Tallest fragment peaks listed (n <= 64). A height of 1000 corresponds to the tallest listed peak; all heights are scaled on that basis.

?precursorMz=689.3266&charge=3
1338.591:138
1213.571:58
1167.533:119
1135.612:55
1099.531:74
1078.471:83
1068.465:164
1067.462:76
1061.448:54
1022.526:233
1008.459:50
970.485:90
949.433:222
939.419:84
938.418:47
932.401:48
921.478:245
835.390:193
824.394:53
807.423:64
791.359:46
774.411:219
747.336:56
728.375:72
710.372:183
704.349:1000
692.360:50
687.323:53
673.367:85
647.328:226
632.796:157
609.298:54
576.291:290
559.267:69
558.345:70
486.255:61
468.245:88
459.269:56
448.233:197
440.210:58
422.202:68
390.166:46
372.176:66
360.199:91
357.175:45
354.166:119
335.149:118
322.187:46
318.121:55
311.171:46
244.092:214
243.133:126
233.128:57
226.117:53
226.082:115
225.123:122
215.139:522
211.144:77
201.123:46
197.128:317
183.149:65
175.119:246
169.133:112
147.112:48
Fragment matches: 175.119 (y1+ +R), 335.149 (y2+ +C(+57.02)), 448.233 (y3+ +L), 576.291 (y4+ +Q), 647.328 (y5+ +A), 704.349 (y6+ +G), 835.390 (y7+ +M), 949.433 (y8+ +N), 1078.471 (y9+ +E), 1338.591 (y11+ +PY), 791.359 (y13++ +KD), 243.133 (b2+ +EI), 372.176 (b3+ +E), 728.375 (b6+ +LKD), 318.121 (y2-NH3+), 687.323 (y6-NH3+), 932.401 (y8-NH3+), 1061.448 (y9-NH3+), 225.123 (b2-H2O+), 354.166 (b3-H2O+), 710.372 (b6-H2O+), 807.423 (b7-H2O+), 970.485 (b8-H2O+), 1099.531 (b9-H2O+), 1213.571 (b10-H2O+), 215.139 (a2+), 226.082 (internal-EN-H2O), 244.092 (internal-EN), 390.166 (internal-PYE), 486.255 (internal-ELKD)
Interpretation: EIELKDPYENMGAQLC(+57.02)R (0.99)
Monoisotopic mass: 2064.9609 Da; Mass error: -1.4 ppm; Explained intensity: 61%; Backbone bonds with an ion: 13 of 16; Measured neutral mass: 2064.958 Da; Order taken from the database: E1-I2, K5-D6, P7-Y8

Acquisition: Organism(s): Moorella thermoacetica ATCC 39073. Conditions of this sample: strain: ATCC 39073; material: spores; treatment: sporulation at 55 °C; medium: meat liver agar; extract: total spore protein extract. The protein sample was treated with trypsin for digestion. How were the spectra acquired? On Exactive Plus, using HCD.